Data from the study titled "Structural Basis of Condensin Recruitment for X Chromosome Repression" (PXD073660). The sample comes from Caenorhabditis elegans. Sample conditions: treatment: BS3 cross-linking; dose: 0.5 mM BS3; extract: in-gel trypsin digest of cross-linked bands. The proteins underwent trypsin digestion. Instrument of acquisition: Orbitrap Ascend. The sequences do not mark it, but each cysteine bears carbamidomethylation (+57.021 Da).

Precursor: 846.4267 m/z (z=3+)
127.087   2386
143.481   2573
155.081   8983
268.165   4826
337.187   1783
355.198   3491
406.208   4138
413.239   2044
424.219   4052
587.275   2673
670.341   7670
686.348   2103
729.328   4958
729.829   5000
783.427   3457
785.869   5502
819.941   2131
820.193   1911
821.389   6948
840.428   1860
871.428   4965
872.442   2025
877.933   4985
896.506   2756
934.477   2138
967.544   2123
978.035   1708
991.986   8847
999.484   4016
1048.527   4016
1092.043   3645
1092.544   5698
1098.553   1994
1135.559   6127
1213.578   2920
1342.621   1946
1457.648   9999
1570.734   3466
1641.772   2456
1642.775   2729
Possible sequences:
#1 (+26)-AGLSSIDLLALDEDVQGQVSESHK (prob. 0.80)
#2 another sequence or form (prob. 0.20)
Fragment annotation: 1457.648 -> y13, 155.081 -> b2, 991.986 -> y18++, 670.341 -> b7, 821.389 -> y15++, 1135.559 -> y21++, 1092.544 -> y20++ isotope, 785.869 -> y14++, 729.829 -> y13++ isotope, 877.933 -> y16++, 871.428 -> y8, 729.328 -> y13++, 268.165 -> b3, 424.219 -> b5-H2O, 999.484 -> y9, 1048.527 -> y19++, 1092.043 -> y20++, 355.198 -> b4, 1570.734 -> y14, 783.427 -> b8, 1213.578 -> y11, 896.506 -> b9, 1642.775 -> y15 isotope, 587.275 -> y5, 1641.772 -> y15, 127.087 -> a2, 934.477 -> y17++, 967.544 -> b10, 686.348 -> y6, 413.239 -> int(DLLA), 1098.553 -> y10, 1342.621 -> y12, 840.428 -> parent-H2O+++, 337.187 -> b4-H2O